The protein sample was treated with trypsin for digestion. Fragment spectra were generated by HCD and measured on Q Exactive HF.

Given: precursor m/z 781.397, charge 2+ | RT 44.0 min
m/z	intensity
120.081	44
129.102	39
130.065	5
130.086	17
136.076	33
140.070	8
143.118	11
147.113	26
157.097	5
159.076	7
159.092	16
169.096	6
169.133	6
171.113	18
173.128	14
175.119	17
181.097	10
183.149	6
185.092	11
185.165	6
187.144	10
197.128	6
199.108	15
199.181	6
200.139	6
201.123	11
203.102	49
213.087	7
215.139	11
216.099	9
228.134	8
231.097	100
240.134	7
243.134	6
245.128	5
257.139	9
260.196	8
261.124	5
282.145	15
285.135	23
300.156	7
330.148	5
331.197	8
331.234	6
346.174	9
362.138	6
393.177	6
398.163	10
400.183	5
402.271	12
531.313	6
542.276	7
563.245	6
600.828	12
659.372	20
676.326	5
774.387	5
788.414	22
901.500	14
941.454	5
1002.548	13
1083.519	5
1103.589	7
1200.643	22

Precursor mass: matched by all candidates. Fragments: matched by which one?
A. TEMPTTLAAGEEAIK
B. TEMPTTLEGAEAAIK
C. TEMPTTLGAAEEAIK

(B)

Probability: 0.90
Annotation:
| m/z | ion |
|---|---|
| 147.113 | y1+ +K |
| 260.196 | y2+ +I |
| 331.234 | y3+ +A |
| 402.271 | y4+ +A |
| 531.313 | y5+ +E |
| 659.372 | y7+ +GA |
| 788.414 | y8+ +E |
| 901.500 | y9+ +L |
| 1002.548 | y10+ +T |
| 1103.589 | y11+ +T |
| 1200.643 | y12+ +P |
| 600.828 | y12++ |
| 231.097 | b2+ +TE |
| 362.138 | b3+ +M |
| 129.102 | y1-H2O+ |
| 130.086 | y1-NH3+ |
| 213.087 | b2-H2O+ |
| 203.102 | a2+ |
| 171.113 | internal-PT-CO |
| 181.097 | internal-PT-H2O |
| 187.144 | internal-TL-CO |
| 197.128 | internal-TL-H2O |
| 199.108 | internal-PT |
| 215.139 | internal-TL |
| 243.134 | internal-LE |
| 282.145 | internal-PTT-H2O |
| 300.156 | internal-PTT |
| 330.148 | internal-MPT |